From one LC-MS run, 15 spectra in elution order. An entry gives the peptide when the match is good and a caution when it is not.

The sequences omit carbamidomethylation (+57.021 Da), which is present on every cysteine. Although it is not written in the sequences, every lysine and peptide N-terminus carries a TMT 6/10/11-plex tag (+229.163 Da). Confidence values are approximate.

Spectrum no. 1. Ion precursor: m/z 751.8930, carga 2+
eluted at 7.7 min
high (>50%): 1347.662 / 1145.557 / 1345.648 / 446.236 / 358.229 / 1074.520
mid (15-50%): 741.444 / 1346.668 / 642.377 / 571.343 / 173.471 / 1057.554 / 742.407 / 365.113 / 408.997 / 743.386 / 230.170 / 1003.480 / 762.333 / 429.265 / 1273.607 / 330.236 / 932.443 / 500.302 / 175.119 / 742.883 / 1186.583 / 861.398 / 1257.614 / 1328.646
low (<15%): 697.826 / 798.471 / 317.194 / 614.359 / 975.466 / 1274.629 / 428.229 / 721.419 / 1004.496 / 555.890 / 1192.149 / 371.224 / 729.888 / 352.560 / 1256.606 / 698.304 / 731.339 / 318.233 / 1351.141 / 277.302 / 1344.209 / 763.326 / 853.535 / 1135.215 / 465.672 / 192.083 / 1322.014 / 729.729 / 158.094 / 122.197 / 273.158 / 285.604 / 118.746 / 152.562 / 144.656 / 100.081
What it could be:
1. QAAAAVGSGDEAAR (prob. 99%)
Precursor mass error: +1.8 ppm
Intensity explained: 55%
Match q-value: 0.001
Source protein: Uncharacterized protein (CHLRE_03g212305v5, A0A2K3DZW8)
Position in protein: 523-536
Interpreted peaks: {"175.119": "y1", "317.194": "y3", "446.236": "y4", "762.333": "y8", "861.398": "y9", "932.443": "y10", "1003.480": "y11", "1074.520": "y12", "1145.557": "y13", "358.229": "b1", "429.265": "b2", "500.302": "b3", "571.343": "b4", "642.377": "b5", "741.444": "b6", "798.471": "b7", "1057.554": "b10", "1186.583": "b11", "1257.614": "b12", "1328.646": "b13", "158.094": "y1-NH3", "428.229": "y4-H2O", "330.236": "a1", "742.883": "prec-H2O++", "743.386": "prec-NH3++", "230.170": "whole tag"}

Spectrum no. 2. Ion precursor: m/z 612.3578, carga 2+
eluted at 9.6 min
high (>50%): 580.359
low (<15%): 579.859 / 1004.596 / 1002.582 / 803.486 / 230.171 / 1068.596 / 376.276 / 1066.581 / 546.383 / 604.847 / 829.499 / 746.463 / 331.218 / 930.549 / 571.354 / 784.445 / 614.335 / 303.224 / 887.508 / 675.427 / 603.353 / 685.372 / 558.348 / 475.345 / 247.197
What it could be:
1. TM[Oxidation]AEAVK (prob. 90%)
Precursor mass error: +1.1 ppm
Intensity explained: 75%
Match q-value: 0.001
Interpreted peaks: {"376.276": "y1", "475.345": "y2", "546.383": "y3", "675.427": "y4", "746.463": "y5", "331.218": "b1", "829.499": "y6-CH4SO", "614.335": "b4-CH4SO", "685.372": "b5-CH4SO", "784.445": "b6-CH4SO", "303.224": "a1", "580.359": "prec-CH4SO++", "603.353": "prec-H2O++", "230.171": "whole tag"}

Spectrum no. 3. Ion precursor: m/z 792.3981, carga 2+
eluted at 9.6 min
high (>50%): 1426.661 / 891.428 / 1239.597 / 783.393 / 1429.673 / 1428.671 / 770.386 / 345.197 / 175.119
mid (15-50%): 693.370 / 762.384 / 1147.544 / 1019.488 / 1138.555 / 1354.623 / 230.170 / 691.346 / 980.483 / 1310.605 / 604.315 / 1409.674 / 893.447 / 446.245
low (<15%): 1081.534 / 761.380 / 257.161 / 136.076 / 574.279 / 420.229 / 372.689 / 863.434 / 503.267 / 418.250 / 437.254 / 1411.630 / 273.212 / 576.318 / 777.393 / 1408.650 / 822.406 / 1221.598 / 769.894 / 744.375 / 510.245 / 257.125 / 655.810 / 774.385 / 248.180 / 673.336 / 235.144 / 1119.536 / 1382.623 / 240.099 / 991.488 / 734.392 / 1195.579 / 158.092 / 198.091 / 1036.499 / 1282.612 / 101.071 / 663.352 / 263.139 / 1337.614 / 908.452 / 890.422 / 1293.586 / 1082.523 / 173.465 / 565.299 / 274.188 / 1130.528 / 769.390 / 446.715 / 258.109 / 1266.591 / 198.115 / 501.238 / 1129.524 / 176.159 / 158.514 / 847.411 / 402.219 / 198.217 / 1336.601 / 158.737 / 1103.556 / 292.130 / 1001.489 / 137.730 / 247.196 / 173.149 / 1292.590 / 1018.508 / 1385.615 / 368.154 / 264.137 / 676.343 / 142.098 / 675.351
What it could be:
1. DTGTSAEQQYVR (prob. 99%)
Precursor mass error: +1.7 ppm
Intensity explained: 64%
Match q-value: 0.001
Source protein: Cullin family profile domain-containing protein (CHLRE_17g734400v5, A0A2K3CR94)
Position in protein: 339-350
Interpreted peaks: {"175.119": "y1", "274.188": "y2", "437.254": "y3", "693.370": "y5", "822.406": "y6", "893.447": "y7", "980.483": "y8", "1081.534": "y9", "1138.555": "y10", "1239.597": "y11", "345.197": "b1", "446.245": "b2", "503.267": "b3", "604.315": "b4", "691.346": "b5", "762.384": "b6", "891.428": "b7", "1019.488": "b8", "1147.544": "b9", "1310.605": "b10", "1409.674": "b11", "158.092": "y1-NH3", "257.161": "y2-NH3", "420.229": "y3-NH3", "676.343": "y5-NH3", "1221.598": "y11-H2O", "673.336": "b5-H2O", "744.375": "b6-H2O", "1129.524": "b9-H2O", "1130.528": "b9-NH3", "1292.590": "b10-H2O", "1293.586": "b10-NH3", "418.250": "a2", "576.318": "a4", "663.352": "a5", "734.392": "a6", "863.434": "a7", "991.488": "a8", "1282.612": "a10", "783.393": "prec-H2O++", "235.144": "internal-YV-CO", "240.099": "internal-EQ-H2O", "257.125": "internal-QQ", "258.109": "internal-EQ", "263.139": "internal-YV", "264.137": "internal-QY-CO", "292.130": "internal-QY", "101.071": "Q immonium", "136.076": "Y immonium", "230.170": "whole tag"}

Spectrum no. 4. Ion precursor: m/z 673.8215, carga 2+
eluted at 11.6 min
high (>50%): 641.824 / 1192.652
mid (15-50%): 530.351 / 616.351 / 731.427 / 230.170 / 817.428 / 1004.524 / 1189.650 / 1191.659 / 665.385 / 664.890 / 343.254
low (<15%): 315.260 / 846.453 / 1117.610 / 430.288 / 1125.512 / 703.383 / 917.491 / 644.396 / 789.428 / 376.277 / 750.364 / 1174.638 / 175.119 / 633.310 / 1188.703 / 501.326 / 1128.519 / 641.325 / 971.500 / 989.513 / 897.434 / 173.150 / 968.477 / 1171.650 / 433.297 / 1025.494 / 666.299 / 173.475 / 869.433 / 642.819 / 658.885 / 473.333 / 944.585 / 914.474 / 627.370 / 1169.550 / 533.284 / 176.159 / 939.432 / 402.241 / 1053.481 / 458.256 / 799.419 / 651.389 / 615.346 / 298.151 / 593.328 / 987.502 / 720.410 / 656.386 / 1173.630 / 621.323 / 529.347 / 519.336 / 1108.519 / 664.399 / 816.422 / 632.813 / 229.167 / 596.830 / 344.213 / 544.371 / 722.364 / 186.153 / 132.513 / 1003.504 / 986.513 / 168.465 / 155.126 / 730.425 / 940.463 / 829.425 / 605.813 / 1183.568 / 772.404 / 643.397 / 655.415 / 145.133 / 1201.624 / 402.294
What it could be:
1. NNYEFAGM[Oxidation]R (prob. 90%)
Precursor mass error: -0.2 ppm
Intensity explained: 25%
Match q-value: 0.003
Source protein: RRM domain-containing protein (CHLRE_06g278239v5, A8J8W6)
Position in protein: 94-102
Interpreted peaks: {"175.119": "y1", "344.213": "b1", "458.256": "b2", "621.323": "b3", "750.364": "b4", "897.434": "b5", "968.477": "b6", "1025.494": "b7", "533.284": "y5-CH4SO", "939.432": "y8-CH4SO", "593.328": "a3", "722.364": "a4", "869.433": "a5", "641.824": "prec-CH4SO++", "230.170": "whole tag"}

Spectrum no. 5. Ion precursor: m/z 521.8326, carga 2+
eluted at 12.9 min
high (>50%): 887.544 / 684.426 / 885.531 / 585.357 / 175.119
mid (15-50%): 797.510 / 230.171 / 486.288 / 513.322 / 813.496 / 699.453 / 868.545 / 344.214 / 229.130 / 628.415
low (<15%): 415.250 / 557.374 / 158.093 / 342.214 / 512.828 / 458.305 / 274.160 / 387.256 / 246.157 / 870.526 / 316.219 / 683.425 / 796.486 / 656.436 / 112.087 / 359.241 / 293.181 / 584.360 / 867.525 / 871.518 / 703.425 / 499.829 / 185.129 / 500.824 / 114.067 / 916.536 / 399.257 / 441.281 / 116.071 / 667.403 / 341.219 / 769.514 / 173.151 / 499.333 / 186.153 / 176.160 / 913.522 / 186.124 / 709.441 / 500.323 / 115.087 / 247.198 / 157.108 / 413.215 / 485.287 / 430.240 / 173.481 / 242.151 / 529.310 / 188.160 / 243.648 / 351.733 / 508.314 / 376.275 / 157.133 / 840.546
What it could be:
1. GGAAVLVAR (prob. 40%)
2. GGAAVLAVR (prob. 30%)
3. anything else (prob. 30%)
These differ by one swap of neighbours.
Interpreted peaks (top candidate): {"175.119": "y1", "246.157": "y2", "458.305": "y4", "557.374": "y5", "628.415": "y6", "699.453": "y7", "344.214": "b2", "415.250": "b3", "486.288": "b4", "585.357": "b5", "797.510": "b7", "868.545": "b8", "157.108": "y1-H2O", "158.093": "y1-NH3", "229.130": "y2-NH3", "441.281": "y4-NH3", "316.219": "a2", "387.256": "a3", "769.514": "a7", "840.546": "a8", "512.828": "prec-H2O++", "513.322": "prec-NH3++", "242.151": "internal-AAV", "112.087": "R-NH3 immonium", "230.171": "whole tag"}

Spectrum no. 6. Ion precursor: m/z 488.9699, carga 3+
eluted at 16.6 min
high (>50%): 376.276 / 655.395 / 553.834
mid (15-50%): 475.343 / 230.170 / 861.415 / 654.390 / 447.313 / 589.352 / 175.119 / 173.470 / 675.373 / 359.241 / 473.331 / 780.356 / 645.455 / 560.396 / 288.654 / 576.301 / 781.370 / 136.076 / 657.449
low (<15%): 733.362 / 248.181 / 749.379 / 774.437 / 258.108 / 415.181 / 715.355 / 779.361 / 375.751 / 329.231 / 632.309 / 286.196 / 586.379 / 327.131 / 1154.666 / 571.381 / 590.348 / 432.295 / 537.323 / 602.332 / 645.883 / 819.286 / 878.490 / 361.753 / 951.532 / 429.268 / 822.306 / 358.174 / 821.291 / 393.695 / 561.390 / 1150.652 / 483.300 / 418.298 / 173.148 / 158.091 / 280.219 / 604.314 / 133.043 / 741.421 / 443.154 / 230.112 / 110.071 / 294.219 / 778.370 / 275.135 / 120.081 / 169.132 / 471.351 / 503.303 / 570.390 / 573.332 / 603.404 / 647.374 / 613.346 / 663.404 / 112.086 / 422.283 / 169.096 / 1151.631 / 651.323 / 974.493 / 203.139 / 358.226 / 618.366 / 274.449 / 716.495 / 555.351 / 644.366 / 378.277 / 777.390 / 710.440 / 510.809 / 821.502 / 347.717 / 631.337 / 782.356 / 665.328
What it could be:
1. KYIQDAIR (prob. 50%)
2. anything else (prob. 50%)
Interpreted peaks: {"175.119": "y1", "359.241": "y3", "602.332": "y5", "878.490": "y7", "294.219": "b1++", "375.751": "b2++", "432.295": "b3++", "553.834": "b5++", "589.352": "b6++", "158.091": "y1-NH3", "483.300": "prec-NH3+++", "112.086": "R-NH3 immonium", "136.076": "Y immonium", "230.170": "whole tag"}

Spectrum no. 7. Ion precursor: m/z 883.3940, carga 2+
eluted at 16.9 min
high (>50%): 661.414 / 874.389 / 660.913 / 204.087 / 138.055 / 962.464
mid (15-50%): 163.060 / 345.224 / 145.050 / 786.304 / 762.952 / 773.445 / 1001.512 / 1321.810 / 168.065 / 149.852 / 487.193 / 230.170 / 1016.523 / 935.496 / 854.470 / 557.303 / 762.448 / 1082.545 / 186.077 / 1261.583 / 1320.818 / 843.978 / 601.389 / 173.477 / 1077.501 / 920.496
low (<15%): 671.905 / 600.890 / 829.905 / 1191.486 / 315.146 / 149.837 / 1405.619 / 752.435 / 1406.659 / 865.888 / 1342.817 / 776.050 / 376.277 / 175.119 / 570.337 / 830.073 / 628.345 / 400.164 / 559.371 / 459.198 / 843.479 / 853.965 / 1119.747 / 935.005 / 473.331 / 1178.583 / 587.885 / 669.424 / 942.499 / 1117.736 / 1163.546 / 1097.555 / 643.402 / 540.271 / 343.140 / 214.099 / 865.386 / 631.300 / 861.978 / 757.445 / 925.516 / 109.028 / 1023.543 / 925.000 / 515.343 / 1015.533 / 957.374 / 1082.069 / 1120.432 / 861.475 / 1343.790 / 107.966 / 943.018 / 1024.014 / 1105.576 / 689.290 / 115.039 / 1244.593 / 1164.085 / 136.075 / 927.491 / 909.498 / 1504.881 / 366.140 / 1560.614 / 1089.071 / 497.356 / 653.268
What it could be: unassigned

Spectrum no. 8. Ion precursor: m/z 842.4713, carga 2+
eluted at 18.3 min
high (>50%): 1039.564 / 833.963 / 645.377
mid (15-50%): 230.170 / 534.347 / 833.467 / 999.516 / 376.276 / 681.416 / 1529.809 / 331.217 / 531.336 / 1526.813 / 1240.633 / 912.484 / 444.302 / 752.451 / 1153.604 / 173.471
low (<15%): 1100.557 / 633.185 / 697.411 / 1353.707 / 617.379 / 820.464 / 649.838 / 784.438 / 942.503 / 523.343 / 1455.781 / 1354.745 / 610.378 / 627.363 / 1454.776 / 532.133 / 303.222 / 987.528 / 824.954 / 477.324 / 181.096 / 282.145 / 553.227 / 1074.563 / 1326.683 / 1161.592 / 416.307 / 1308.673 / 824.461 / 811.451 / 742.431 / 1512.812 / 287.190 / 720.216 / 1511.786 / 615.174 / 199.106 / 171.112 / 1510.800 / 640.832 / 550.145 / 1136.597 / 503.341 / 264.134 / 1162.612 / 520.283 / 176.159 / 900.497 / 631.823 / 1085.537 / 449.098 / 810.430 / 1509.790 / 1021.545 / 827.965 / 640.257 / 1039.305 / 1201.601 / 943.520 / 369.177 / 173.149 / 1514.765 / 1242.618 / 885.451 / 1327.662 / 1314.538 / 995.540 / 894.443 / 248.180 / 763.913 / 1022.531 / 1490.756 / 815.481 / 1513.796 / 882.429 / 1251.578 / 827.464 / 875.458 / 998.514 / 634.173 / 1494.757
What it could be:
1. TLSNPTGSSSFK (prob. 99%)
Precursor mass error: +2.1 ppm
Intensity explained: 55%
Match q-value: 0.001
Source protein: Protein kinase domain-containing protein (CHLRE_06g310100v5, A0A2K3DRM4)
Position in protein: 342-353
Interpreted peaks: {"376.276": "y1", "523.343": "y2", "610.378": "y3", "697.411": "y4", "784.438": "y5", "942.503": "y7", "1039.564": "y8", "520.283": "y8++", "1153.604": "y9", "1240.633": "y10", "1353.707": "y11", "331.217": "b1", "444.302": "b2", "531.336": "b3", "645.377": "b4", "742.431": "b5", "900.497": "b7", "987.528": "b8", "1074.563": "b9", "1161.592": "b10", "1308.673": "b11", "1021.545": "y8-H2O", "1022.531": "y8-NH3", "627.363": "b4-H2O", "303.222": "a1", "416.307": "a2", "503.341": "a3", "617.379": "a4", "833.467": "prec-H2O++", "833.963": "prec-NH3++", "171.112": "internal-PT-CO", "181.096": "internal-PT-H2O", "199.106": "internal-PT", "230.170": "whole tag"}

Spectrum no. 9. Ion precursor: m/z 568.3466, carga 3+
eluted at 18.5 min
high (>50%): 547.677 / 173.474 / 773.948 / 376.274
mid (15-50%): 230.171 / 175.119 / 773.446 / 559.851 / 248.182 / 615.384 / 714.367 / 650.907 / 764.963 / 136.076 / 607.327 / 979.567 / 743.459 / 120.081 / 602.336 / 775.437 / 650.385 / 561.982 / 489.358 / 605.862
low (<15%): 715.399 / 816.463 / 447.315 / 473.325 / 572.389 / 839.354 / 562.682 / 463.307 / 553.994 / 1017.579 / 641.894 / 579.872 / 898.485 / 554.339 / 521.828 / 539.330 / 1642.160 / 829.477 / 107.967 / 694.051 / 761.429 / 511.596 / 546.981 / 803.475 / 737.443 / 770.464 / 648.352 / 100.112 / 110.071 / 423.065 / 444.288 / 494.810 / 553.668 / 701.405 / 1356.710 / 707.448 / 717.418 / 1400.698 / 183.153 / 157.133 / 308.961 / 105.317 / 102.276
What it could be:
1. KVNSTLGAALDR (prob. 90%)
Precursor mass error: +2.1 ppm
Intensity explained: 22%
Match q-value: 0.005
Source protein: Uncharacterized protein (CHLRE_06g280900v5, A8J213)
Position in protein: 135-146
Interpreted peaks: {"175.119": "y1", "602.336": "y6", "715.399": "y7", "816.463": "y8", "444.288": "b4++", "494.810": "b5++", "579.872": "b7++", "615.384": "b8++", "650.907": "b9++", "707.448": "b10++", "764.963": "b11++", "641.894": "b9-H2O++", "230.171": "whole tag"}

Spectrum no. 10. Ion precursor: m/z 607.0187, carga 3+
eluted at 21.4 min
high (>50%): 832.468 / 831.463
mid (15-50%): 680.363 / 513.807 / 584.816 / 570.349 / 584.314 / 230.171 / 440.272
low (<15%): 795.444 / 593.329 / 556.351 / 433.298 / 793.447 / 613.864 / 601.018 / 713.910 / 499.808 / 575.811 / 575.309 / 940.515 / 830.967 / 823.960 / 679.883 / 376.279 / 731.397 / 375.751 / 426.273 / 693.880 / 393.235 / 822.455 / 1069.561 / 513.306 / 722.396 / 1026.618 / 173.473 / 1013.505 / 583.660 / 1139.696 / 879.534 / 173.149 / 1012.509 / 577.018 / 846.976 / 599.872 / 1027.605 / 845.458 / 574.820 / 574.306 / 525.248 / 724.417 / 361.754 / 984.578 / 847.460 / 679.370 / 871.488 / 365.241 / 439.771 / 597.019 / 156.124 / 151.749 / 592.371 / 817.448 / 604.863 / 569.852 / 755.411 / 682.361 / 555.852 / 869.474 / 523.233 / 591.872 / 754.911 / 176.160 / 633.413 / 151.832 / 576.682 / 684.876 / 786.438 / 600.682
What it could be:
1. YKEFISCGK (prob. 99%)
Precursor mass error: +1.3 ppm
Intensity explained: 39%
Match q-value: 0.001
Source protein: 1,3-beta-glucan synthase (CHLRE_13g574900v5, A0A2K3CZX6)
Position in protein: 3046-3054
Interpreted peaks: {"376.279": "y1", "433.298": "y2", "593.329": "y3", "680.363": "y4", "793.447": "y5", "940.515": "y6", "1069.561": "y7", "713.910": "y8++", "393.235": "b1", "375.751": "b2++", "879.534": "b3", "440.272": "b3++", "513.807": "b4++", "1139.696": "b5", "570.349": "b5++", "613.864": "b6++", "693.880": "b7++", "722.396": "b8++", "604.863": "b6-H2O++", "684.876": "b7-H2O++", "365.241": "a1", "601.018": "prec-H2O+++", "230.171": "whole tag"}

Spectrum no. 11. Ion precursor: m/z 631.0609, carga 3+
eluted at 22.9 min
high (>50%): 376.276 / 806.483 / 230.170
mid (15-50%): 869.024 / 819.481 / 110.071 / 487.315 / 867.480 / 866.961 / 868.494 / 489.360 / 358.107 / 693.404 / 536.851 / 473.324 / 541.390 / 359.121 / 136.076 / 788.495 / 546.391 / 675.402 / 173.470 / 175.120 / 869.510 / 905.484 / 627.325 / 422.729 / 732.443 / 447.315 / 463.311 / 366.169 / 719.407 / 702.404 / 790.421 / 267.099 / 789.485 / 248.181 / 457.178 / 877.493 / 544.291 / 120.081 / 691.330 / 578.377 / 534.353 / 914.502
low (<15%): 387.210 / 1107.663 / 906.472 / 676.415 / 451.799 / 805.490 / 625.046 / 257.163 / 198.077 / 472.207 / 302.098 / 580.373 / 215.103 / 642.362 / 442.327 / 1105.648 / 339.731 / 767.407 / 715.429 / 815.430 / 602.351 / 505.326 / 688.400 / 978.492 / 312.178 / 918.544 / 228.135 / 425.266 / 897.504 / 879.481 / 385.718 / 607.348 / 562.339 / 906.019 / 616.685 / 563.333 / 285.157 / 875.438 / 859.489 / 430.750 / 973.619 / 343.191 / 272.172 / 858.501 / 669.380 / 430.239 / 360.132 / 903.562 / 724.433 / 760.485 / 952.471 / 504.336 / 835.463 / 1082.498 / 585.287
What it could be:
1. KAPFAVSGGELK (prob. 65%)
2. anything else (prob. 35%)
Interpreted peaks: {"376.276": "y1", "489.360": "y2", "732.443": "y5", "819.481": "y6", "918.544": "y7", "451.799": "b4++", "973.619": "b5", "487.315": "b5++", "536.851": "b6++", "580.373": "b7++", "715.429": "y5-NH3", "693.404": "b10-NH3++", "625.046": "prec-H2O+++", "120.081": "F immonium", "230.170": "whole tag"}

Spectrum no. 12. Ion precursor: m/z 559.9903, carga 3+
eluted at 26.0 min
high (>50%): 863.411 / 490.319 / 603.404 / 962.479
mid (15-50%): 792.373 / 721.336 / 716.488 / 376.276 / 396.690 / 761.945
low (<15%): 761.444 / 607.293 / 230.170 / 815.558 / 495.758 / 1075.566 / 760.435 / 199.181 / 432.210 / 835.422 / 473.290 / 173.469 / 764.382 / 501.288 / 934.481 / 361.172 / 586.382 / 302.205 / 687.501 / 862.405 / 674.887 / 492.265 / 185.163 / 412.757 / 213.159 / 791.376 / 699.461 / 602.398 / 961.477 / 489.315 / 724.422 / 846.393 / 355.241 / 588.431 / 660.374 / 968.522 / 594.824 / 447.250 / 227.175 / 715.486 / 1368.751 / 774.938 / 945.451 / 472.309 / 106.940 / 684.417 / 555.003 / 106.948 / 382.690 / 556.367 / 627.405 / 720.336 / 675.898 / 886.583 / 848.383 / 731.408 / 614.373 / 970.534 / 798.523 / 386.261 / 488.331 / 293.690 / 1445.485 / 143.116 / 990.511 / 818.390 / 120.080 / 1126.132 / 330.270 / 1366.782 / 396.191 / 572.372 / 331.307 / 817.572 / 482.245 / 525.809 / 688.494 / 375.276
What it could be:
1. FDDNAAVIINK (prob. 99%)
Precursor mass error: -0.7 ppm
Intensity explained: 76%
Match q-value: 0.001
Source protein: Large ribosomal subunit protein uL14c (rpl14, P11094)
Position in protein: 79-89
Interpreted peaks: {"376.276": "y1", "490.319": "y2", "603.404": "y3", "302.205": "y3++", "716.488": "y4", "815.558": "y5", "492.265": "b2", "607.293": "b3", "721.336": "b4", "792.373": "b5", "863.411": "b6", "962.479": "b7", "1075.566": "b8", "472.309": "y2-H2O", "473.290": "y2-NH3", "586.382": "y3-NH3", "293.690": "y3-NH3++", "699.461": "y4-NH3", "798.523": "y5-NH3", "945.451": "b7-NH3", "764.382": "a5", "934.481": "a7", "185.163": "internal-VI-CO", "199.181": "internal-II-CO", "213.159": "internal-VI", "227.175": "internal-II", "120.080": "F immonium", "230.170": "whole tag"}

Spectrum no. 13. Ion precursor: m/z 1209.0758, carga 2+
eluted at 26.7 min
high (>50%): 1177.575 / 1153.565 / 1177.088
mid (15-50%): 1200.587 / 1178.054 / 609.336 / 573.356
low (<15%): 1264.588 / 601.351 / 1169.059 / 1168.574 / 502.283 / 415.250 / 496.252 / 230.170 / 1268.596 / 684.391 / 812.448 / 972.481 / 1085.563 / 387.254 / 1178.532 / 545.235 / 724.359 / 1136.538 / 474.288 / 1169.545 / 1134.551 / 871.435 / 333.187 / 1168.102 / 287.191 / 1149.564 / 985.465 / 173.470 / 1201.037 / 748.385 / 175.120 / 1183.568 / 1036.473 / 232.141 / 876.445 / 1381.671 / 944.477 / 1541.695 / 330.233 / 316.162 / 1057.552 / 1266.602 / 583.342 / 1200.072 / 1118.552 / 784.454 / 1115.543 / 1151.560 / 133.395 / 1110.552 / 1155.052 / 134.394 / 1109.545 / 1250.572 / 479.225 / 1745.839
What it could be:
1. GQSVM[Oxidation]QCIDPANFDIYTGR (prob. 99%)
Precursor mass error: +0.7 ppm
Intensity explained: 54%
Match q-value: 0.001
Source protein: Uncharacterized protein (CHLRE_07g321400v5, A0A2K3DJ22)
Position in protein: 1241-1259
Interpreted peaks: {"175.120": "y1", "232.141": "y2", "333.187": "y3", "496.252": "y4", "609.336": "y5", "724.359": "y6", "871.435": "y7", "985.465": "y8", "1153.565": "y10", "1268.596": "y11", "1381.671": "y12", "1541.695": "y13", "287.191": "b1", "415.250": "b2", "502.283": "b3", "601.351": "b4", "748.385": "b5", "876.445": "b6", "1036.473": "b7", "1149.564": "b8", "1264.588": "b9", "316.162": "y3-NH3", "479.225": "y4-NH3", "1136.538": "y10-NH3", "1250.572": "y11-H2O", "583.342": "b4-H2O", "684.391": "b5-CH4SO", "812.448": "b6-CH4SO", "972.481": "b7-CH4SO", "1085.563": "b8-CH4SO", "1200.587": "b9-CH4SO", "387.254": "a2", "474.288": "a3", "573.356": "a4", "1200.072": "prec-H2O++", "545.235": "internal-PANFD", "230.170": "whole tag"}

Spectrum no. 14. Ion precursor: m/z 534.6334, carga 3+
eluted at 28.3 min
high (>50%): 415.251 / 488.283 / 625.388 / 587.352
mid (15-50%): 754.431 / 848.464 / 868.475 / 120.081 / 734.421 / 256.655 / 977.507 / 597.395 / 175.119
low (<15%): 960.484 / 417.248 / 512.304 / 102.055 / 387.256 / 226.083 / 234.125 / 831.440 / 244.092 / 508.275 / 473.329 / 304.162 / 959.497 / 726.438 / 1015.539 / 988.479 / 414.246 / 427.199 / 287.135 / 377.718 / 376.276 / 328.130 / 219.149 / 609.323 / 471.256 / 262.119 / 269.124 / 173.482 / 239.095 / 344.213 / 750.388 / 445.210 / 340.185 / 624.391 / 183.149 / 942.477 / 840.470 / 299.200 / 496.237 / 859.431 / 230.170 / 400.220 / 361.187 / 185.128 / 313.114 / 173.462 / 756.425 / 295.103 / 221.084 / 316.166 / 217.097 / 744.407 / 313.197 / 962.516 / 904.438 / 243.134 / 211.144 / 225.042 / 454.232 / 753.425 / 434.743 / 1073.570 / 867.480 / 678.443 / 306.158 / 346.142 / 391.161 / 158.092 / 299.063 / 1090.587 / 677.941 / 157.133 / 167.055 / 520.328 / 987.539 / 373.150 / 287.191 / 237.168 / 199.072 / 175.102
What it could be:
1. GGAPIENFVALER (prob. 99%)
Precursor mass error: +0.5 ppm
Intensity explained: 84%
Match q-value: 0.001
Interpreted peaks: {"175.119": "y1", "304.162": "y2", "417.248": "y3", "488.283": "y4", "587.352": "y5", "734.421": "y6", "848.464": "y7", "977.507": "y8", "1090.587": "y9", "287.191": "b1", "344.213": "b2", "415.251": "b3", "512.304": "b4", "625.388": "b5", "754.431": "b6", "868.475": "b7", "1015.539": "b8", "158.092": "y1-NH3", "287.135": "y2-NH3", "400.220": "y3-NH3", "471.256": "y4-NH3", "831.440": "y7-NH3", "959.497": "y8-H2O", "960.484": "y8-NH3", "1073.570": "y9-NH3", "387.256": "a3", "597.395": "a5", "726.438": "a6", "157.133": "internal-AL-CO", "183.149": "internal-PI-CO", "185.128": "internal-AL", "211.144": "internal-PI", "226.083": "internal-EN-H2O", "234.125": "internal-NF-CO", "243.134": "internal-IE", "244.092": "internal-EN", "262.119": "internal-NF", "340.185": "internal-PIE", "361.187": "internal-NFV", "373.150": "internal-ENF-H2O", "391.161": "internal-ENF", "454.232": "internal-PIEN", "102.055": "E immonium", "120.081": "F immonium", "230.170": "whole tag"}

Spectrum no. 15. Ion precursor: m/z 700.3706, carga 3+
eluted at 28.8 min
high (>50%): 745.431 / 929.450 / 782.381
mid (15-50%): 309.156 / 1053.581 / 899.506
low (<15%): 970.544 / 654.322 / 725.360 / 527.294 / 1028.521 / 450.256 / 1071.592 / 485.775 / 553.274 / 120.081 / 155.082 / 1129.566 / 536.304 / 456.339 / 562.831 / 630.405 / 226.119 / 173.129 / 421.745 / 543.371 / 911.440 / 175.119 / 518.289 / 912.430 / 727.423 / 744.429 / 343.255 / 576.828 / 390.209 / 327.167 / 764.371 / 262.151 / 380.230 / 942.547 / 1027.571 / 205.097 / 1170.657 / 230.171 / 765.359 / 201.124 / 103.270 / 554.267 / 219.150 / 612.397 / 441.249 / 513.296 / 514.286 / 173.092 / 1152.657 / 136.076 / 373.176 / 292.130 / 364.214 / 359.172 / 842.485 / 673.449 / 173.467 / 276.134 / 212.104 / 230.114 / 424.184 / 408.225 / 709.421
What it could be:
1. LLSSDPGATVFGATYQSR (prob. 99%)
Precursor mass error: +0.1 ppm
Intensity explained: 81%
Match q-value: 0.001
Source protein: Fungal lipase-type domain-containing protein (CHLRE_17g735600v5, A0A2K3CRD1)
Position in protein: 203-220
Interpreted peaks: {"175.119": "y1", "262.151": "y2", "390.209": "y3", "553.274": "y4", "654.322": "y5", "725.360": "y6", "782.381": "y7", "929.450": "y8", "1028.521": "y9", "1129.566": "y10", "343.255": "b1", "456.339": "b2", "543.371": "b3", "630.405": "b4", "745.431": "b5", "842.485": "b6", "899.506": "b7", "970.544": "b8", "1071.592": "b9", "1170.657": "b10", "764.371": "y7-H2O", "765.359": "y7-NH3", "911.440": "y8-H2O", "912.430": "y8-NH3", "612.397": "b4-H2O", "727.423": "b5-H2O", "1053.581": "b9-H2O", "1152.657": "b10-H2O", "942.547": "a8", "155.082": "internal-PG", "173.092": "internal-AT", "173.129": "internal-LS-CO", "201.124": "internal-LS", "205.097": "internal-FG", "212.104": "internal-GAT-H2O", "226.119": "internal-PGA", "230.114": "internal-GAT", "276.134": "internal-FGA", "292.130": "internal-YQ", "327.167": "internal-PGAT", "120.081": "F immonium", "136.076": "Y immonium", "230.171": "whole tag"}

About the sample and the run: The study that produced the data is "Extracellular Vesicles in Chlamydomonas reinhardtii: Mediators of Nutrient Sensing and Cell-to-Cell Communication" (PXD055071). Organism of origin: Chlamydomonas reinhardtii. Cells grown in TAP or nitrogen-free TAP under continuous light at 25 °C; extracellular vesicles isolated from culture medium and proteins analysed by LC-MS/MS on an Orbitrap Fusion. The peptides result from digestion with trypsin. The instrument in this experiment was Orbitrap Fusion; ions were fragmented by HCD.